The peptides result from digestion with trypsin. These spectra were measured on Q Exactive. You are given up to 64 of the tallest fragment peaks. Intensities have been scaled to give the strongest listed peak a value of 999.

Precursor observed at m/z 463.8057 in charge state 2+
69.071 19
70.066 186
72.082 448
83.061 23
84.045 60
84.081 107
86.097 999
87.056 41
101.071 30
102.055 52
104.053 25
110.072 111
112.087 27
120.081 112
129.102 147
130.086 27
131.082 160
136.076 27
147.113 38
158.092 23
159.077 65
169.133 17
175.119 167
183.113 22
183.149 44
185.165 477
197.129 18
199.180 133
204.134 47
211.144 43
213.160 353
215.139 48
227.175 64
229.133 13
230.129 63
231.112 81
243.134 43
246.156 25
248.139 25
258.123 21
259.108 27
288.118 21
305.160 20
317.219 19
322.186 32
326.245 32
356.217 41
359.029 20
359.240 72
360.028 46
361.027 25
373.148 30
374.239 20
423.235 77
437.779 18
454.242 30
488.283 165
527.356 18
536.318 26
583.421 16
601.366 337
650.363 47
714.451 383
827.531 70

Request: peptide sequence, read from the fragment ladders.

A precursor at m/z 463.8057 with charge 2+ means a neutral mass of 925.597 Da.

y series, reading in from the C-terminus, initial value water plus a proton (19.018):
y1 175.119: +156.101 = R
y2 246.156: +71.037 = A
y3 359.240: +113.084 = L/I
y4 488.283: +129.043 = E
y5 601.366: +113.083 = L/I
y6 714.451: +113.085 = L/I
y7 827.531: +113.080 = L/I
Last y ion to MH+: 99.07 = V

b ladder (N-terminus first), start = proton (1.007):
b2 213.160: +212.153 = possibly L/I + V (order not shown)
b3 326.245: +113.085 = L/I

Answer: the peptide is VLILEIAR, with calculated mass 925.596 Da. Caveat: nothing in these steps tells L from I.

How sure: confident, 99%
Annotated peaks:
72.082: imm. V
84.045: imm. E-H2O
86.097: imm. L/I
102.055: imm. E
112.087: imm. R-NH3
158.092: y1-NH3+
175.119: y1+
185.165: a2+
199.180: int LI-CO
213.160: b2+
215.139: int LE-CO
227.175: int LI
229.133: y2-NH3+
243.134: int LE
246.156: y2+
326.245: b3+
356.217: int ILE
359.240: y3+
488.283: y4+
601.366: y5+
714.451: y6+
827.531: y7+